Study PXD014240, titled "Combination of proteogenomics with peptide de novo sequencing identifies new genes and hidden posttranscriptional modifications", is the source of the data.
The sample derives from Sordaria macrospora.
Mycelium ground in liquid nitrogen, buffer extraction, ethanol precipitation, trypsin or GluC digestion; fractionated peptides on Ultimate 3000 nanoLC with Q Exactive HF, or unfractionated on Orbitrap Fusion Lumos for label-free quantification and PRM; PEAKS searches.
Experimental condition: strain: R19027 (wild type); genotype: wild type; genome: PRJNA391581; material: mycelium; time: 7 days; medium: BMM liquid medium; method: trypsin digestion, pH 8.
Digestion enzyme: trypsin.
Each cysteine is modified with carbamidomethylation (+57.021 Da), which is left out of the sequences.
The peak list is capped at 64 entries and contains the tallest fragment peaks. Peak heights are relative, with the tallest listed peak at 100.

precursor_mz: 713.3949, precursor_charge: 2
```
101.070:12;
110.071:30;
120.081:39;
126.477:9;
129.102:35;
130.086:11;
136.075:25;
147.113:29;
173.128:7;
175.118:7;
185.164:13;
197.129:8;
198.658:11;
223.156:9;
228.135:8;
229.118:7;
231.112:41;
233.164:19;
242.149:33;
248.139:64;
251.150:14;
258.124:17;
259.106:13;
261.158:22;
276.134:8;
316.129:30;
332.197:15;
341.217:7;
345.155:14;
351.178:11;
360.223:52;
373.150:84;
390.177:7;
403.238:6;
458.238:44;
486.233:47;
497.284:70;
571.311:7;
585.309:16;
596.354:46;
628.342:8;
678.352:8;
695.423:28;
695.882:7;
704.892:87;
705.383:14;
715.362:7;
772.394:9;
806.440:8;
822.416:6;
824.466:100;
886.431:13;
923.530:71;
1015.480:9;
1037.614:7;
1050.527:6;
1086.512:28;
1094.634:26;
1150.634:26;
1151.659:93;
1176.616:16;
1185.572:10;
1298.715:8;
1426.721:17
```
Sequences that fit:
  QFGGLVEVVHGGVK (99%)
Modifications: none | Calculated monoisotopic mass: 1424.7776 Da | Matched intensity: 60% | Precursor neutral mass: 1424.775 Da
Peak identities:
101.070 → a1
110.071 → immonium H
120.081 → immonium F
129.102 → y1-H2O
130.086 → y1-NH3
147.113 → y1
228.135 → GGL internal
229.118 → VE internal
248.139 → a2
258.124 → b2-H2O
259.106 → b2-NH3
276.134 → b2
316.129 → b3-NH3
351.178 → VHGG internal
360.223 → y4
373.150 → b4-NH3
390.177 → b4
486.233 → b5-NH3
497.284 → y5
585.309 → b6-NH3
596.354 → y6
695.423 → y7
704.892 → parent-NH3^2+
806.440 → y8-H2O
824.466 → y8
923.530 → y9